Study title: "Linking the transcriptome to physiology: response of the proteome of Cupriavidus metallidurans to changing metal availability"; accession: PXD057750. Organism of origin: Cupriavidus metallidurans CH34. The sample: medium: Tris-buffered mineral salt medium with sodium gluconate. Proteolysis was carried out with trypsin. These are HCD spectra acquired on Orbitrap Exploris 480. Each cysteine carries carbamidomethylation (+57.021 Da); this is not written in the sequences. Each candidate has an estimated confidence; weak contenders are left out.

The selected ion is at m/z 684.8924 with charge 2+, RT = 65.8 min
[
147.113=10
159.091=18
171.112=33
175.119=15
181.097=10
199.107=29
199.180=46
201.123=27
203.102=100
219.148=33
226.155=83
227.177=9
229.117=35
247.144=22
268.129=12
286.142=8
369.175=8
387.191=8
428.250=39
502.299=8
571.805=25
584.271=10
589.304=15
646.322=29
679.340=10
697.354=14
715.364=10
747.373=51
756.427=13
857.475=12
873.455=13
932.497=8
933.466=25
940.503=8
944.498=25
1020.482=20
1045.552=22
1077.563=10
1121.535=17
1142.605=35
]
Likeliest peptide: LLPTSTAGSLPKPS
Chance of being right: 0.99
PTMs: none | Molecular formula: C61H105N15O20 | Calculated mass: 1367.7660 Da | Precursor error: +3.1 ppm | Cleavages seen: 7 of 13 | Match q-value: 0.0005 | Precursor neutral mass: 1367.770 Da | Termini: one end was not made by the enzyme | Order not shown by the fragments: A7-L10, P11-K12, P13-S14
Annotation:
[
147.113=10 [unknown]
159.091=18 [unknown]
171.112=33 [unknown]
175.119=15 [unknown]
181.097=10 [unknown]
199.107=29 [unknown]
199.180=46 [a_2]
201.123=27 [unknown]
203.102=100 [y_2]
219.148=33 [unknown]
226.155=83 [unknown]
227.177=9 [b_2]
229.117=35 [unknown]
247.144=22 [unknown]
268.129=12 [internal PTS-18]
286.142=8 [internal PTS]
369.175=8 [unknown]
387.191=8 [unknown]
428.250=39 [y_4]
502.299=8 [unknown]
571.805=25 [y_12(2+)]
584.271=10 [unknown]
589.304=15 [unknown]
646.322=29 [unknown]
679.340=10 [unknown]
697.354=14 [unknown]
715.364=10 [unknown]
747.373=51 [unknown]
756.427=13 [y_8]
857.475=12 [y_9]
873.455=13 [unknown]
932.497=8 [unknown]
933.466=25 [unknown]
940.503=8 [unknown]
944.498=25 [y_10]
1020.482=20 [unknown]
1045.552=22 [y_11]
1077.563=10 [unknown]
1121.535=17 [unknown]
1142.605=35 [y_12]
]